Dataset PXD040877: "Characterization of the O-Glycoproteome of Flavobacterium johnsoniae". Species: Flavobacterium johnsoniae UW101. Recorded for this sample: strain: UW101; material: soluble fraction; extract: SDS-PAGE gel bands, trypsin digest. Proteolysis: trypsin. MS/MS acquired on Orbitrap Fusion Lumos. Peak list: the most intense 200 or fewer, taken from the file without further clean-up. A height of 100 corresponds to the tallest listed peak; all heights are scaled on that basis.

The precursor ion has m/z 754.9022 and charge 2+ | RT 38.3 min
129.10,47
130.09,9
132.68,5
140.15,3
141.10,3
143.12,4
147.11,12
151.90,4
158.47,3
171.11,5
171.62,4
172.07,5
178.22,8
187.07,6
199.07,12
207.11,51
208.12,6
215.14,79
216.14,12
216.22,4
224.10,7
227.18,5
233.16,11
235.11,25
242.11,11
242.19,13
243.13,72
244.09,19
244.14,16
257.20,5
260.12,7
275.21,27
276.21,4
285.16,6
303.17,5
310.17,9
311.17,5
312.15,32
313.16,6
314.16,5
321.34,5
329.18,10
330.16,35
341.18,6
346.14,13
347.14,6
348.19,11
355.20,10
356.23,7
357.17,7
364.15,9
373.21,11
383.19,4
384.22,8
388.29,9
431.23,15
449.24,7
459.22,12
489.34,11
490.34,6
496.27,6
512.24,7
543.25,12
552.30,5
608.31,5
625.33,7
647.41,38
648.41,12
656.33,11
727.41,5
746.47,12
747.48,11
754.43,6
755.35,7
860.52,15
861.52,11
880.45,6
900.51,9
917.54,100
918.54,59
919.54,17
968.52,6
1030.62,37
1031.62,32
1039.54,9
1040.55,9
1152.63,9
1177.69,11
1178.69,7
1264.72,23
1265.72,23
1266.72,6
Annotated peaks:
129.10 → y1-H2O
130.09 → y1-NH3
147.11 → y1
187.07 → b2
244.09 → b3
329.18 → a4
357.17 → b4
449.24 → y8 2+
543.25 → y5
656.33 → y6
880.45 → y8-NH3
968.52 → y9
1039.54 → y10
1040.55 → y10 isotope
1152.63 → y11
ID: N[+0.9840]AGILAAQIIGSHDK
Conf.: 90%
Theoretical neutral mass: 1507.7995 Da
Mass error: -6.4 ppm
Intensity explained: 14%
Bond coverage: 9 of 14
Taxon: Flavobacterium johnsoniae
Order not shown by the fragments: N1-A2, Q8-I9, G11-D14